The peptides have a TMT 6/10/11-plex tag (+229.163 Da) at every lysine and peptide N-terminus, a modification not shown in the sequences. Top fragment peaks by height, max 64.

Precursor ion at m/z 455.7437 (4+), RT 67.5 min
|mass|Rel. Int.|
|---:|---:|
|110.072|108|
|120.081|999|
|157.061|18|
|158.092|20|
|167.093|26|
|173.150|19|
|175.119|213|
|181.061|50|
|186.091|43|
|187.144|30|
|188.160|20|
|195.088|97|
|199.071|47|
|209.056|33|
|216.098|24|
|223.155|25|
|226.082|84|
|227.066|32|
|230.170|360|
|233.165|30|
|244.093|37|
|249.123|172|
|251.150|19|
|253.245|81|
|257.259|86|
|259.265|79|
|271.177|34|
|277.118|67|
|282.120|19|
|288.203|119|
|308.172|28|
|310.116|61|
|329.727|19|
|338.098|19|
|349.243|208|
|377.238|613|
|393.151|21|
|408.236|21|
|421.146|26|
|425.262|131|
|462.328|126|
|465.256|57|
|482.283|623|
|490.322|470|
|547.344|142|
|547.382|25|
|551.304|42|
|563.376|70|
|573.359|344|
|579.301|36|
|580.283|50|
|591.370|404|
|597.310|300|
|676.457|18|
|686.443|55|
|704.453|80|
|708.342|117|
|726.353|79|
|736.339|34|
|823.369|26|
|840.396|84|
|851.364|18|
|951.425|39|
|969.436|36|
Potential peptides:
1. FLTLFENEN[+0.9840]GHIR: secure, 99%
Explained intensity: 87%
Cleavages seen: 12 of 12
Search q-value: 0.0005
Order not fixed by the main ion series: none
Marked peaks:
175.12,y1
288.20,y2
425.26,y3
482.28,y4
597.31,y5
726.35,y6
840.40,y7
969.44,y8
377.24,b1
490.32,b2
591.37,b3
704.45,b4
158.09,y1-NH3
271.18,y2-NH3
408.24,y3-NH3
465.26,y4-NH3
580.28,y5-NH3
708.34,y6-H2O
823.37,y7-NH3
951.43,y8-H2O
573.36,b3-H2O
686.44,b4-H2O
349.24,a1
462.33,a2
563.38,a3
676.46,a4
167.09,GH-CO internal
195.09,GH internal
216.10,EN-CO internal
223.16,HI-CO internal
226.08,EN-H2O internal
244.09,EN internal
249.12,FE-CO internal
251.15,HI internal
277.12,FE internal
308.17,GHI internal
310.12,N[+0.9840]GH internal
110.07,immonium H
120.08,immonium F
230.17,cleaved tag

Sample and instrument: The material is from Lathyrus oleraceus subsp. oleraceus. Digestion protease: trypsin. Acquired on Q Exactive.